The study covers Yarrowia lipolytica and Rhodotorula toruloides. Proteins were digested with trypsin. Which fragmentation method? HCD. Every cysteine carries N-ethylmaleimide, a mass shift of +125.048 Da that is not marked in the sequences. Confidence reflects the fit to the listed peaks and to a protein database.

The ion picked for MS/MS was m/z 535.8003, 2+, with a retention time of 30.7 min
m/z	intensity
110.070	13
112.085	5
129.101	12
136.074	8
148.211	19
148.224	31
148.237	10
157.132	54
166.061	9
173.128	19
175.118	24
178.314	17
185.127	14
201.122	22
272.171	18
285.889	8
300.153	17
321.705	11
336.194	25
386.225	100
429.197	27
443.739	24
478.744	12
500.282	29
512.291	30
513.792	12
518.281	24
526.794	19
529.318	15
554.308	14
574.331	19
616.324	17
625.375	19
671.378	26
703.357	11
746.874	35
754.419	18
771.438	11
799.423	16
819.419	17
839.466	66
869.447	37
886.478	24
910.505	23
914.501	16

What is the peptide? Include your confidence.
* ALDEITRPR | high, 99%

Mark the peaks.
y6^2+ at 386.225 | a2 at 157.132 | y7-NH3 at 869.447 | y4-NH3 at 512.291 | y8^2+ at 500.282 | b4 at 429.197 | y7^2+ at 443.739 | y1 at 175.118 | y7 at 886.478 | precursor-H2O^2+ at 526.794 | y5-NH3 at 625.375 | y6-NH3 at 754.419 | y2 at 272.171 | b3 at 300.153 | b7 at 799.423 | y4 at 529.318 | b2 at 185.127 | y6 at 771.438 | y5^2+ at 321.705 | immonium R-NH3 at 112.085

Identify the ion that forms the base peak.
The peak at m/z 386.225 is assigned to y6^2+, which represents the last 6 residues (EITRPR), charge 2+.

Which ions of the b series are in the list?
b2, b3, b4 and b7.

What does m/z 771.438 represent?
The signal at m/z 771.438 is annotated y6: the last 6 residues (EITRPR), charge 1+.

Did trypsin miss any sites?
No, none.